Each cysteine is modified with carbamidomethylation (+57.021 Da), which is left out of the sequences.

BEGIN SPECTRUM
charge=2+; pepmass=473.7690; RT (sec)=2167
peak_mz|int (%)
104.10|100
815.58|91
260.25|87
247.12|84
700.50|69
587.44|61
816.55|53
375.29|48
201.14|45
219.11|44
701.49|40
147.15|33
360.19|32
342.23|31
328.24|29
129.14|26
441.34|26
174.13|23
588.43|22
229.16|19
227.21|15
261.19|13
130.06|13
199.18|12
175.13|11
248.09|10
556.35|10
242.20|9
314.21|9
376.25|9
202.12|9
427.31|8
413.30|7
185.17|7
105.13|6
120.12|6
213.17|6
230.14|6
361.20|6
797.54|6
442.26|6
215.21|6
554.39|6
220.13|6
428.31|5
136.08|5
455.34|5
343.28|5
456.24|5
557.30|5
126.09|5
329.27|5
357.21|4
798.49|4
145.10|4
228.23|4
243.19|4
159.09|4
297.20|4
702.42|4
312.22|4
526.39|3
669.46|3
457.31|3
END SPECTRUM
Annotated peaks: y1 at 147.15 | y2 at 260.25 | y3 at 375.29 | y5 at 587.44 | y6 at 700.50 | y7 at 815.58 | b2 at 247.12 | b3 at 360.19 | y1-H2O at 129.14 | y2-H2O at 242.20 | y3-H2O at 357.21 | y7-H2O at 797.54 | b2-H2O at 229.16 | b3-H2O at 342.23 | b4-H2O at 455.34 | b5-H2O at 554.39 | b6-H2O at 669.46 | a2 at 219.11 | b3 isotope at 361.20 | y3 isotope at 376.25 | y5 isotope at 588.43 | y6 isotope at 701.49 | y7 isotope at 816.55
Top candidate: MDLLVDLK
Confidence: firm, 99%
PTMs: none
Formula: C42H75N9O13S
Explained intensity: 63%
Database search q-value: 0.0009
Taxon: Nitrosopumilus maritimus
Precursor neutral mass: 945.523 Da
Stretches of unproven order: L4-V5

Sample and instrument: Source organism: Nitrosopumilus maritimus SCM1. Recorded for this sample: strain: SCM1; material: whole cells; medium: trace metal clean medium with 1 mM ammonia. Protease: trypsin. Source instrument: Orbitrap Fusion. Fragment tolerance: 0.5 m/z.